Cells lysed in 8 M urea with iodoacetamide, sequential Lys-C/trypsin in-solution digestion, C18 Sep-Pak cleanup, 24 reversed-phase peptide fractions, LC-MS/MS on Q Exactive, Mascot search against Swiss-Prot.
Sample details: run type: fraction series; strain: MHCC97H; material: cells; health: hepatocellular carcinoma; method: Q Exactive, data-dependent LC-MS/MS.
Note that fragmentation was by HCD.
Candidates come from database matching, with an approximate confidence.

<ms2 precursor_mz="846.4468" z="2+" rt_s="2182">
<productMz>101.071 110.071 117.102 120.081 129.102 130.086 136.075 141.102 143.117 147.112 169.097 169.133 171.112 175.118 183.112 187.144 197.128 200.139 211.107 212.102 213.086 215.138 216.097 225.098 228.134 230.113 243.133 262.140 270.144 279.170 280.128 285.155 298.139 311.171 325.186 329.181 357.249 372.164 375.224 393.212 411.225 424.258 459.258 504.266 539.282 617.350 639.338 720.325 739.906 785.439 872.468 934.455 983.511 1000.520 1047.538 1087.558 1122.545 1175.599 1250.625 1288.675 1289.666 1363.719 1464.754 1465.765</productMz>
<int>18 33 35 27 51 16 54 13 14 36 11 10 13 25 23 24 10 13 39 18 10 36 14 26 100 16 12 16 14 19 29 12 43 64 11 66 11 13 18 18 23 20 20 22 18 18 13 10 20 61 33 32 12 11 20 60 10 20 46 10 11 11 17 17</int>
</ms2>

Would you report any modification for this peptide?
None.

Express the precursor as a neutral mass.
Applying (m/z − 1.00728) × 2 yields 1690.879 Da.

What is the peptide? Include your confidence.
VQTLYSQSPALELDK, 99%

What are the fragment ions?
147.11 [y1]; 262.14 [y2]; 375.22 [y3]; 504.27 [y4]; 617.35 [y5]; 785.44 [y7]; 872.47 [y8]; 1000.52 [y9]; 1087.56 [y10]; 1250.63 [y11]; 1363.72 [y12]; 1464.75 [y13]; 228.13 [b2]; 329.18 [b3]; 129.10 [y1-H2O]; 130.09 [y1-NH3]; 983.51 [y9-NH3]; 211.11 [b2-NH3]; 311.17 [b3-H2O]; 424.26 [b4-H2O]; 200.14 [a2]; 141.10 [int PA-CO]; 169.10 [int PA]; 187.14 [int TL-CO]; 197.13 [int TL-H2O]; 212.10 [int QT-H2O]; 215.14 [int TL]; 216.10 [int SQ]; 230.11 [int QT]; 243.13 [int LE]; 411.23 [int PALE]; 639.34 [int PALELD]; 101.07 [immonium Q]; 136.08 [immonium Y]; 1465.77 [y13 iso1]

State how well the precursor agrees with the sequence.
Using the theoretical m/z of 846.4462, one obtains an error of +0.8 ppm.

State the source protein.
Nuclear receptor-binding protein (NRBP1, Q9UHY1), residues 378 to 392.